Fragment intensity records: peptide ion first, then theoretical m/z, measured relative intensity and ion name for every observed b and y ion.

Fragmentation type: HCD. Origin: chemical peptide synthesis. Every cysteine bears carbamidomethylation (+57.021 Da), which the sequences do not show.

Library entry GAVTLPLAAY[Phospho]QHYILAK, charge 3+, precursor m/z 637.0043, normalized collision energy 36
129.066(20)(b(2)) 147.113(70)(y(1)) 218.150(66)(y(2)) 228.134(43)(b(3)) 329.182(54)(b(4))
331.234(58)(y(3)) 444.318(10)(y(4)) 593.786(11)(y(9)++) 607.381(40)(y(5)) 629.305(77)(y(10)++)
685.847(34)(y(11)++) 723.440(7)(b(8)) 734.373(100)(y(12)++) 744.440(25)(y(6)) 872.499(9)(y(7))
1115.529(29)(y(8)) 1186.566(63)(y(9)) 1257.603(64)(y(10)) 1370.687(20)(y(11))

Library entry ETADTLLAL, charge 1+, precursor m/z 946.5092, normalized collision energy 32
132.102(2)(y(1)) 203.139(15)(y(2)) 231.098(39)(b(2)) 302.135(24)(b(3)) 316.223(7)(y(3))
417.162(57)(b(4)) 518.209(78)(b(5)) 631.293(100)(b(6)) 744.377(24)(b(7)) 815.415(9)(b(8))

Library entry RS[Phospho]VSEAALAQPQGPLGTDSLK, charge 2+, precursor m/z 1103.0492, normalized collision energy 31
147.113(7)(y(1)) 260.197(4)(y(2)) 324.107(9)(b(2)) 347.229(19)(y(3)) 462.256(8)(y(4))
563.304(7)(y(5)) 620.325(24)(y(6)) 639.250(6)(b(5)) 710.287(6)(b(6)) 781.324(6)(b(7))
830.462(15)(y(8)) 887.483(32)(y(9)) 894.408(14)(b(8)) 965.445(15)(b(9)) 1015.542(3)(y(10))
1093.504(48)(b(10)) 1112.595(100)(y(11)) 1240.653(8)(y(12)) 1311.690(13)(y(13)) 1318.615(6)(b(12))
1375.637(4)(b(13)) 1424.774(5)(y(14)) 1495.812(3)(y(15)) 1566.849(4)(y(16))

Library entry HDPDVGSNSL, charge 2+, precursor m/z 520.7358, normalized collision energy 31
110.071(27)(immonium H) 132.102(35)(y(1)) 219.134(49)(y(2)) 253.093(100)(b(2)) 311.135(16)(b(6)++)
455.188(21)(b(9)++) 465.173(38)(b(4)) 564.241(46)(b(5)) 621.263(54)(b(6)) 708.295(48)(b(7))
822.338(40)(b(8)) 909.370(19)(b(9))

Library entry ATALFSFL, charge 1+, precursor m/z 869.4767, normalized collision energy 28
173.092(12)(b(2)) 244.129(52)(b(3)) 279.170(57)(y(2)) 357.213(100)(b(4)) 366.202(15)(y(3))
504.282(29)(b(5)) 513.271(18)(y(4)) 591.314(20)(b(6)) 626.355(5)(y(5)) 738.382(5)(b(7))

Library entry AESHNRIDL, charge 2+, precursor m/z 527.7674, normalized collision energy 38
132.102(10)(y(1)) 201.087(47)(b(2)) 247.129(12)(y(2)) 288.119(3)(b(3)) 348.165(25)(b(6)++)
384.212(55)(y(6)++) 404.707(4)(b(7)++) 425.178(3)(b(4)) 427.728(30)(y(7)++) 462.220(16)(b(8)++)
492.249(4)(y(8)++) 516.314(17)(y(4)) 539.221(3)(b(5)) 630.357(100)(y(5)) 695.322(9)(b(6))
767.416(41)(y(6)) 808.406(1)(b(7)) 854.448(81)(y(7)) 923.433(4)(b(8)) 983.490(8)(y(8))

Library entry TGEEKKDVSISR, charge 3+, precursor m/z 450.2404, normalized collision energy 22
159.076(13)(b(2)) 175.119(1)(y(1)) 231.637(1)(y(4)++) 262.151(6)(y(2)) 281.171(3)(y(5)++)
288.119(6)(b(3)) 337.179(4)(b(6)++) 375.235(10)(y(3)) 394.693(20)(b(7)++) 402.732(4)(y(7)++)
417.162(4)(b(4)) 444.227(100)(b(8)++) 462.267(42)(y(4)) 466.780(15)(y(8)++) 487.743(7)(b(9)++)
531.301(14)(y(9)++) 544.285(2)(b(10)++) 545.257(2)(b(5)) 561.336(11)(y(5)) 587.801(1)(b(11)++)
595.822(24)(y(10)++) 624.333(32)(y(11)++) 673.352(3)(b(6)) 676.362(5)(y(6)) 788.378(2)(b(7))

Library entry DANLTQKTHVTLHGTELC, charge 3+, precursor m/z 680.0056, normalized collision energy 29
179.048(100)(y(1)) 187.071(13)(b(2)) 292.133(20)(y(2)) 301.114(21)(b(3)) 386.203(3)(b(7)++)
414.198(6)(b(4)) 421.175(1)(y(3)) 505.257(7)(b(9)++) 515.246(3)(b(5)) 554.791(2)(b(10)++)
579.244(2)(y(5)) 583.785(1)(y(10)++) 605.315(2)(b(11)++) 643.305(2)(b(6)) 698.356(2)(y(12)++)
716.303(2)(y(6)) 730.386(7)(b(13)++) 758.897(4)(b(14)++) 762.385(2)(y(13)++) 809.421(5)(b(15)++)
812.909(14)(y(14)++) 869.451(6)(y(15)++) 872.447(2)(b(8)) 873.942(26)(b(16)++) 926.473(7)(y(16)++)
930.484(20)(b(17)++) 1009.506(1)(b(9)) 1029.503(3)(y(9)) 1108.575(1)(b(10)) 1166.562(1)(y(10))
1267.610(1)(y(11)) 1322.706(1)(b(12))

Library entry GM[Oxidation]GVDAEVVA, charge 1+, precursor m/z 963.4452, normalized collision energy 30
205.064(61)(b(2)) 262.086(48)(b(3)) 361.154(61)(b(4)) 476.181(61)(b(5)) 547.218(29)(b(6))
676.261(88)(b(7)) 775.329(100)(b(8)) 874.398(30)(b(9))

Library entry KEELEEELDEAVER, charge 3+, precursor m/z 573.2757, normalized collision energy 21
175.119(9)(y(1)) 202.119(2)(y(3)++) 237.637(3)(y(4)++) 258.145(2)(b(2)) 302.158(4)(y(5)++)
304.162(24)(y(2)) 315.161(2)(b(5)++) 359.672(18)(y(6)++) 379.682(6)(b(6)++) 387.187(5)(b(3))
403.230(51)(y(3)) 416.214(22)(y(7)++) 444.203(26)(b(7)++) 474.267(67)(y(4)) 480.735(2)(y(8)++)
500.271(15)(b(4)) 500.745(13)(b(8)++) 545.257(3)(y(9)++) 558.259(21)(b(9)++) 603.310(50)(y(5))
609.778(1)(y(10)++) 622.780(24)(b(10)++) 629.314(28)(b(5)) 658.299(12)(b(11)++) 707.833(2)(b(12)++)
718.337(100)(y(6)) 758.357(25)(b(6)) 831.421(21)(y(7)) 887.399(87)(b(7)) 960.463(4)(y(8))
1000.483(18)(b(8)) 1115.510(12)(b(9)) 1244.553(3)(b(10)) 1315.590(2)(b(11))

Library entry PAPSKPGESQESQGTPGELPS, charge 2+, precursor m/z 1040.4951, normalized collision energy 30
169.097(39)(b(2)) 203.103(7)(y(2)) 266.150(6)(b(3)) 353.182(25)(b(4)) 481.277(58)(b(5))
662.312(7)(b(13)++) 690.823(10)(b(14)++) 700.351(63)(y(7)) 741.347(12)(b(15)++) 757.373(78)(y(8))
764.394(29)(b(8)) 818.384(47)(b(17)++) 851.426(16)(b(9)) 885.431(14)(y(9)) 956.450(100)(y(19)++)
972.463(26)(y(10)) 979.484(27)(b(10)) 991.969(7)(y(20)++) 1108.527(43)(b(11)) 1195.559(25)(b(12))
1323.618(83)(b(13)) 1380.639(61)(b(14)) 1599.713(29)(y(16))

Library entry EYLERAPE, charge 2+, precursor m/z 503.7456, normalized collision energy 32
148.060(2)(y(1)) 245.113(48)(y(2)) 293.113(11)(b(2)) 316.150(6)(y(3)) 357.693(6)(y(6)++)
472.251(39)(y(4)) 601.294(86)(y(5)) 691.341(4)(b(5)) 714.378(100)(y(6)) 762.378(5)(b(6))
877.441(5)(y(7))

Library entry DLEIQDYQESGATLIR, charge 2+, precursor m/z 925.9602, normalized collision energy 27
175.119(13)(y(1)) 229.118(42)(b(2)) 288.203(10)(y(2)) 358.161(100)(b(3)) 401.287(10)(y(3))
471.245(21)(b(4)) 502.335(14)(y(4)) 573.372(5)(y(5)) 599.304(5)(b(5)) 630.393(21)(y(6))
690.841(7)(y(12)++) 714.330(7)(b(6)) 717.425(36)(y(7)) 747.383(9)(y(13)++) 811.905(1)(y(14)++)
846.468(37)(y(8)) 877.394(7)(b(7)) 974.527(45)(y(9)) 1005.452(2)(b(8)) 1134.495(4)(b(9))
1137.590(35)(y(10)) 1221.527(1)(b(10)) 1252.617(67)(y(11)) 1349.586(1)(b(12)) 1380.675(70)(y(12))
1493.759(15)(y(13)) 1622.802(4)(y(14))

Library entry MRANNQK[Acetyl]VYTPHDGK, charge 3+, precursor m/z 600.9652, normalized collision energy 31
204.134(6)(y(2)) 277.140(8)(y(5)++) 294.140(13)(b(5)++) 319.161(7)(y(3)) 358.169(4)(b(6)++)
443.222(59)(b(7)++) 456.220(24)(y(4)) 473.229(6)(b(4)) 553.273(100)(y(5)) 587.272(17)(b(5))
654.321(32)(y(6)) 715.330(42)(b(6)) 799.381(19)(b(13)++) 817.384(91)(y(7)) 885.436(40)(b(7))
916.452(51)(y(8)) 984.504(19)(b(8)) 1086.558(13)(y(9)) 1248.615(5)(b(10))